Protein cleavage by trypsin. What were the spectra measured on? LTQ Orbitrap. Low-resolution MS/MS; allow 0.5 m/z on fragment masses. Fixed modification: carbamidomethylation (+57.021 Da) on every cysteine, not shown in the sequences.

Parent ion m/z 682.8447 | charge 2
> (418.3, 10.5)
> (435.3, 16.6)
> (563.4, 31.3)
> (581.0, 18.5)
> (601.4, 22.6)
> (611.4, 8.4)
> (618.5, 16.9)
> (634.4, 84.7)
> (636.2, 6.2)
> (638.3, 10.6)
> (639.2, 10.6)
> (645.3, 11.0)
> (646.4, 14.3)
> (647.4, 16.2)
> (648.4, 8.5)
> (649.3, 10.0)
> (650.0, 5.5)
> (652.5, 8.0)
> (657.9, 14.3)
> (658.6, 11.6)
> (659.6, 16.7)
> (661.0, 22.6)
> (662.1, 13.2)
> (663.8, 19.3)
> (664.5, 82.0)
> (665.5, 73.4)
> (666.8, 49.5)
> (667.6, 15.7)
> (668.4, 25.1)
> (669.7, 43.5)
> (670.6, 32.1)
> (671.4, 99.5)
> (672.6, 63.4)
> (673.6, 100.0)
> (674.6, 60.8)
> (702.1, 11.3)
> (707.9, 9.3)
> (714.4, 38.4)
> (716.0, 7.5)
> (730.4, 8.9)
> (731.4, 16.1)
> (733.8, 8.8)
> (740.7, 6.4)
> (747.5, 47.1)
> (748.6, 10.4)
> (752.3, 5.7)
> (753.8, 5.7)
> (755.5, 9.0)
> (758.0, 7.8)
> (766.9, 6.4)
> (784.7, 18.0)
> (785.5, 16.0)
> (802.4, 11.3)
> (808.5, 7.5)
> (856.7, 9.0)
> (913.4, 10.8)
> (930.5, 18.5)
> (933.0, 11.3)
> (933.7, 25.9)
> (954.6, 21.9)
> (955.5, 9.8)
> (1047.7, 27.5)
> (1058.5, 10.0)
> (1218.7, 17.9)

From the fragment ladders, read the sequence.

For the precursor at m/z 682.8447 in charge state 2+, the neutral mass is 1363.675 Da.

y-ion ladder, read starting at the C-terminus, from H2O plus a proton (19.018):
y? 435.3: +416.3 = a stretch of undetermined residues
y? 563.4: +128.1 = K/Q
y? 634.4: +71.0 = A
y? 747.5: +113.1 = L/I
y? 933.7: +186.2 = W
y? 1047.7: +114.0 = N
The gap from the last y ion to the whole peptide (MH+) is 317.0, which corresponds to perhaps M + W (order unknown)

b series (read from the N-terminus; start 1.007, a proton):
b? 618.5: +617.5 = a stretch of undetermined residues
b? 731.4: +112.9 = L/I
b? 802.4: +71.0 = A
b? 930.5: +128.1 = K/Q
b? 1058.5: +128.0 = K/Q
b? 1218.7: +160.2 = C(+57.02)
From: last b ion; to: whole peptide (MH+ - H2O); difference: 128.0 = K/Q

Reading, N- to C-terminus: [317.0 Da]NWLA(K/Q)(K/Q)C(K/Q) (unresolved stretches are given as masses). Read L as L or I.

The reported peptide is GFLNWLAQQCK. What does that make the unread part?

- GFL: calculated 317.174, observed 317.0
Total: 1363.671 Da calculated, 1363.675 Da from the precursor.

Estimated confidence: 0.99
Labelled peaks: y3 435.3, y4 563.4, y5 634.4, y6 747.5, y7 933.7, y8 1047.7, y9(2+) 581.0, b5 618.5, b6 731.4, b7 802.4, b8 930.5, b9 1058.5, b10 1218.7, y3-NH3 418.3, b5-NH3 601.4, precursor-H2O(2+) 673.6, y6 isotope 748.6